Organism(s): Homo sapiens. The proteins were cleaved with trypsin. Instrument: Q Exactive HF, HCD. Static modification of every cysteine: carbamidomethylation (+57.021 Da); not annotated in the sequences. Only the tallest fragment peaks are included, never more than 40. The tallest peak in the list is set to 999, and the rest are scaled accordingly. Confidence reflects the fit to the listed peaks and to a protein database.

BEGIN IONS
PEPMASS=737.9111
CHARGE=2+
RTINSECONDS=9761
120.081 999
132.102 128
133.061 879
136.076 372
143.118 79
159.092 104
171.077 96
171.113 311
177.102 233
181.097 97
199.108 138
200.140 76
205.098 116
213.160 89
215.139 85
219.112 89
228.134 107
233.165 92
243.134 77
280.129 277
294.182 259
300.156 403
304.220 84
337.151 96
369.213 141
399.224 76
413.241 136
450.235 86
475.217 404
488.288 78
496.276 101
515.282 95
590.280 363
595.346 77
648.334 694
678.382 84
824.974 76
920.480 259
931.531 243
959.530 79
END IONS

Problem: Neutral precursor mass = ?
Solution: 1473.808 Da; that is (m/z − 1.00728) times 2.

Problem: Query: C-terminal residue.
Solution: N, asparagine.

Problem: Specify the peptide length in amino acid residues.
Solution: A total of 14 residues.

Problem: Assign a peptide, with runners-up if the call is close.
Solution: LGEIVTTIPTIGFN [0.99]

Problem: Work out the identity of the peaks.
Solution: [(120.081, "imm. F"), (133.061, "y1"), (648.334, "y6"), (300.156, "b3"), (171.113, "b2"), (280.129, "y2"), (177.102, "internal GF-CO"), (369.213, "internal PTIG"), (199.108, "internal PT"), (413.241, "b4"), (205.098, "internal GF"), (181.097, "internal PT-H2O"), (337.151, "y3"), (213.160, "internal IV"), (450.235, "y4"), (215.139, "internal TI"), (143.118, "a2"), (595.346, "b6-H2O"), (243.134, "internal EI"), (399.224, "internal GEIV")]

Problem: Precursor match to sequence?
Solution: The calculated value is m/z 737.9112, and the resulting error is -0.2 ppm.

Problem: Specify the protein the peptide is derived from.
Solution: ADP-ribosylation factor 1 (ARF1, P84077), residues 39 to 52; it is shared, with other genes numbering 3.

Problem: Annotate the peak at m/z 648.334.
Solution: m/z 648.334 is due to y6, that is, the last 6 residues (PTIGFN), charge 1+.